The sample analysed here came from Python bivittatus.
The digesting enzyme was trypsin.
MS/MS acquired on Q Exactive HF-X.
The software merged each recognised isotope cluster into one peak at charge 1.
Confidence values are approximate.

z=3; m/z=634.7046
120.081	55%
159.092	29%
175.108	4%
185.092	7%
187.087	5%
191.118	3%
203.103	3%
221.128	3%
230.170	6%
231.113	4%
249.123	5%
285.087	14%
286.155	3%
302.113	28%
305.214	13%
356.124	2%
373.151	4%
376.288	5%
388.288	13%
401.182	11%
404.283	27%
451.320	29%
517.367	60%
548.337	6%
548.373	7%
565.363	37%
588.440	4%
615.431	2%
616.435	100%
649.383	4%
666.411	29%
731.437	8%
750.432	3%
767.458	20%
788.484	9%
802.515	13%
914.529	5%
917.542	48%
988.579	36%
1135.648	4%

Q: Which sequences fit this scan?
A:
- (tmtpro)-VIVWDAFTTNK(tmtpro) (prob. 99%)

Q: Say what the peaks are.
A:
mz,ion
120.081,F immonium
159.092,W immonium
175.108,internal TT-28
185.092,internal TT-18
203.103,internal TT
221.128,internal FT-28
231.113,internal FT-18
249.123,internal FT
286.155,internal VW
302.113,internal WD
305.214,tag ion
373.151,internal WDA
376.288,a1
401.182,internal VWD
404.283,b1
451.320,y1
517.367,b2
548.337,y2-17
565.363,y2
588.440,a3
616.435,b3
649.383,y3-17
666.411,y3
750.432,y4-17
767.458,y4
802.515,b4
914.529,y5
917.542,b5
988.579,b6
1135.648,b7

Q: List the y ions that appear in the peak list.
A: y1, y2, y3, y4 and y5.

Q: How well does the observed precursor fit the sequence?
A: Error in ppm: +0.6 (calculated m/z 634.7042).

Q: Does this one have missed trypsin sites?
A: None were missed.

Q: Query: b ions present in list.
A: b1, b2, b3, b4, b5, b6 and b7.